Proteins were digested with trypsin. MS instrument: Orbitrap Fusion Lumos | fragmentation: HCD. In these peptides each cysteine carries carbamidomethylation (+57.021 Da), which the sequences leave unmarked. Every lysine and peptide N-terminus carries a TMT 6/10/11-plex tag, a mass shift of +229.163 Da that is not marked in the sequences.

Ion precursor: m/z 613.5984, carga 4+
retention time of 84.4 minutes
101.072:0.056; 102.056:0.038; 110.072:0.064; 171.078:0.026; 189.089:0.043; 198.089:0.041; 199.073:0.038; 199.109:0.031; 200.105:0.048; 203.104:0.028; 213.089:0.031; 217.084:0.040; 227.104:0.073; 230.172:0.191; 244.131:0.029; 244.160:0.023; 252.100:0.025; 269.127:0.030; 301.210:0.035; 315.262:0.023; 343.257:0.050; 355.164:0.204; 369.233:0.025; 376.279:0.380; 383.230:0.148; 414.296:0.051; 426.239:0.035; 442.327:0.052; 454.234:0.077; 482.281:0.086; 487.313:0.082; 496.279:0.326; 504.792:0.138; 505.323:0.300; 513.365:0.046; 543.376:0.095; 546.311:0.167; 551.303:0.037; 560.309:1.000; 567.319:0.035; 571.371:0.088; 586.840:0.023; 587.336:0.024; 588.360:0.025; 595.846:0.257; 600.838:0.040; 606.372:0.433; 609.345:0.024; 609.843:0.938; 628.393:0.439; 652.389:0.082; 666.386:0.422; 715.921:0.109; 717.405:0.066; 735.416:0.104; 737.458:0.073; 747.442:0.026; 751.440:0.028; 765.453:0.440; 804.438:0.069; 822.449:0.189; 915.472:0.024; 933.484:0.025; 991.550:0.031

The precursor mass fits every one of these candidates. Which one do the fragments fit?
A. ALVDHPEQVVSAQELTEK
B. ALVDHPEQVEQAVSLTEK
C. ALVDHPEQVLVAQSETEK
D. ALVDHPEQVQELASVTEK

Chosen: C (ALVDHPEQVLVAQSETEK).

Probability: 99%
Ion assignments: 376.279 [y1 +K], 505.323 [y2 +E], 606.372 [y3 +T], 735.416 [y4 +E], 822.449 [y5 +S], 301.210 [b1 +A], 414.296 [b2 +L], 513.365 [b3 +V], 628.393 [b4 +D], 765.453 [b5 +H], 383.230 [b5(2+)], 991.550 [b7 +PE], 496.279 [b7(2+)], 560.309 [b8(2+) +Q], 609.843 [b9(2+) +V], 666.386 [b10(2+) +L], 715.921 [b11(2+) +V], 751.440 [b12(2+) +A], 487.313 [y2-H2O], 244.160 [y2-H2O(2+)], 588.360 [y3-H2O], 717.405 [y4-H2O], 804.438 [y5-H2O], 933.484 [y6-NH3], 747.442 [b5-H2O], 551.303 [b8-H2O(2+)], 600.838 [b9-H2O(2+)], 737.458 [a5], 609.345 [p-NH3(4+)], 189.089 [int SE-CO], 199.073 [int SE-H2O], 199.109 [int PE-CO], 200.105 [int AQ], 217.084 [int SE], 227.104 [int PE], 355.164 [int PEQ], 454.234 [int PEQV], 567.319 [int PEQVL], 101.072 [imm. Q], 102.056 [imm. E], 110.072 [imm. H], 230.172 [cleaved tag]